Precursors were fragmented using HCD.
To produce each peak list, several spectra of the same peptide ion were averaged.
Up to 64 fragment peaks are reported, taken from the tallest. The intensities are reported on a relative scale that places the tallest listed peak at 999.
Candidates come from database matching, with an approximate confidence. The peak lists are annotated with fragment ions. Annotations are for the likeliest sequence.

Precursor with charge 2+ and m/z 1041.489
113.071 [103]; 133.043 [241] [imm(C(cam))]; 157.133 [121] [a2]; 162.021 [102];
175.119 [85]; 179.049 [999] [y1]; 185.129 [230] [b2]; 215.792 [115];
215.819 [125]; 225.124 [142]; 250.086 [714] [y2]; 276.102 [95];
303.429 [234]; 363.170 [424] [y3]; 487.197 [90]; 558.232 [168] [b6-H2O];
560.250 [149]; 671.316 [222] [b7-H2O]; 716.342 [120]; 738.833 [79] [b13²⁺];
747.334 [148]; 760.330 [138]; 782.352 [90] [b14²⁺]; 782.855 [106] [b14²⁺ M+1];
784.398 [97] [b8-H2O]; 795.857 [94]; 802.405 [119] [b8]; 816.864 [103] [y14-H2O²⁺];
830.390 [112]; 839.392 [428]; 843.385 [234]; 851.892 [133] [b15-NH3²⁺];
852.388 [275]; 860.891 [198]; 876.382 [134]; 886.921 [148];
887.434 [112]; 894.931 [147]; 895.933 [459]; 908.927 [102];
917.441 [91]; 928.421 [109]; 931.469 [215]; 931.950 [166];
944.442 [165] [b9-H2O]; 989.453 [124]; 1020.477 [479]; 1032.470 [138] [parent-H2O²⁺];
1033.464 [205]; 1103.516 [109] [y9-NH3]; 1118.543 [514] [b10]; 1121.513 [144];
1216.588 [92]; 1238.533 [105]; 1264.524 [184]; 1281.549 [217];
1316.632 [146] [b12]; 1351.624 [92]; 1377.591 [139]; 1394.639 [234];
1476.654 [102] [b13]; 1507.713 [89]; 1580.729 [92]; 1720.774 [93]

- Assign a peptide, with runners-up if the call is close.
  LASC[Carbamidomethyl]GSLLC[Carbamidomethyl]RPTC[Carbamidomethyl]SRLAC[Carbamidomethyl] (0.99)

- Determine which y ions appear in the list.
  y1, y2 and y3.